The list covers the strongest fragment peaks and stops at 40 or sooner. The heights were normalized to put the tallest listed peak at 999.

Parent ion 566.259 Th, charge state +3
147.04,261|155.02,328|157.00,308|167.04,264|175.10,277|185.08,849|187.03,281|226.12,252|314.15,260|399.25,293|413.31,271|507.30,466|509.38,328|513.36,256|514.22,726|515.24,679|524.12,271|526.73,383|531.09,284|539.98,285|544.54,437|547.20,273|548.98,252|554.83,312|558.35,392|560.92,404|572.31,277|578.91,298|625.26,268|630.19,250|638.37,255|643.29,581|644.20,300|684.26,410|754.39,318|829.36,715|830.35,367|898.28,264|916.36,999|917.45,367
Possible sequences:
- TK[Label:13C(6)15N(2)]DDSEPSGEETVER[Label:13C(6)15N(4)] - confident
Formula: C54[13C]12H107N13[15N]6O32 | Calculated mass: 1695.7554 Da | Bond coverage: 8 of 14 | Residues whose order the peaks leave open: T1-E6, G9-E10
Peak identities:
916.36 y(8)
185.08 y(1)
514.22 y(4)
829.36 y(7)
643.29 y(5)
507.30 y(9)²⁺
684.26 b(6)
830.35 y(7) 13C
917.45 y(8) 13C
644.20 y(5) 13C
413.31 y(3)
625.26 y(5)-H2O
167.04 y(1)-H2O
314.15 y(2)

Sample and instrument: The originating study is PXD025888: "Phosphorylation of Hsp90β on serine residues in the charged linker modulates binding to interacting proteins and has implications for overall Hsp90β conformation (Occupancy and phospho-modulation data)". Taxon: Homo sapiens. Data were collected on Orbitrap Fusion. MS2 resolution: low (0.5 m/z tolerance).